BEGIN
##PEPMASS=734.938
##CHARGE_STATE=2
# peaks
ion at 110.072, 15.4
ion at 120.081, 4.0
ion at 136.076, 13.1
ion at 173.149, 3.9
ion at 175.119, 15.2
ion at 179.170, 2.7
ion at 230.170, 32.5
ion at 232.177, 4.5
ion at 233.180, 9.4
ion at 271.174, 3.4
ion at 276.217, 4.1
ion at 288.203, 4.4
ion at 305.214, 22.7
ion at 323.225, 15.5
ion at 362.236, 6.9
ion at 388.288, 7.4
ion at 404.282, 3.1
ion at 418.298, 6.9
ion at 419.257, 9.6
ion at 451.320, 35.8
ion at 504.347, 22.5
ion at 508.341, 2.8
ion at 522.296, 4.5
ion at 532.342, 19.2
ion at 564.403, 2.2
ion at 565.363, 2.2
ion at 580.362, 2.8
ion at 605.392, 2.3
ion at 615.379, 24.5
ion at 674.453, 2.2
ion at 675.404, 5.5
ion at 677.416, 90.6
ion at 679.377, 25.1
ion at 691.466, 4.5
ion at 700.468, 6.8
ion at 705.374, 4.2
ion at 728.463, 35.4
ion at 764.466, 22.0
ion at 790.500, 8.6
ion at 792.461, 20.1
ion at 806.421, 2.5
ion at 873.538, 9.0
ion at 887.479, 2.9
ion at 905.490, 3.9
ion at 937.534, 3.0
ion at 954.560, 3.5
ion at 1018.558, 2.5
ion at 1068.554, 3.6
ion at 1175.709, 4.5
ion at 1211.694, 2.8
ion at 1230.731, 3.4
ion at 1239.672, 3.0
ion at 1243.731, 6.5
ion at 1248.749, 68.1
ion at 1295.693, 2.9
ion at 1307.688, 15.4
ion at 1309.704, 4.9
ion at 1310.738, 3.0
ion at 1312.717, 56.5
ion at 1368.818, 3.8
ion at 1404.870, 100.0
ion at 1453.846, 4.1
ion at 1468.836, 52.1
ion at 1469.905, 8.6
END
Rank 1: [+304.2071]-GGIM[+15.9949]IPEK[+304.2071]
Reliability: 99%
Other contenders: n/a
Modifications: a TMTpro tag on the N-terminus, oxidation on M4 and a TMTpro tag on K8 | Monoisotopic mass: 1467.8616 Da | Explained intensity: 40% | Protein's organism: Python bivittatus | Observed mass: 1467.861 Da
Peaks accounted for: 677.416 y3, 451.320 y1, 728.463 b5-CH4SO, 679.377 b4, 615.379 b4-CH4SO, 305.214 tag ion, 504.347 a3, 764.466 a5, 792.461 b5, 532.342 b3, 419.257 b2, 873.538 y5-CH4SO, 790.500 y4, 362.236 b1, 954.560 b7-CH4SO, 937.534 y5, 580.362 y2, 1018.558 b7

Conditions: The material is from Python bivittatus. Recorded for this sample: material: heart ventricle tissue; mixed: pooled feeding timepoints (TMT multiplex). Proteins were proteolysed with trypsin. The experiment used Q Exactive HF-X as its mass spectrometer. The software merged each recognised isotope cluster into one peak at charge 1.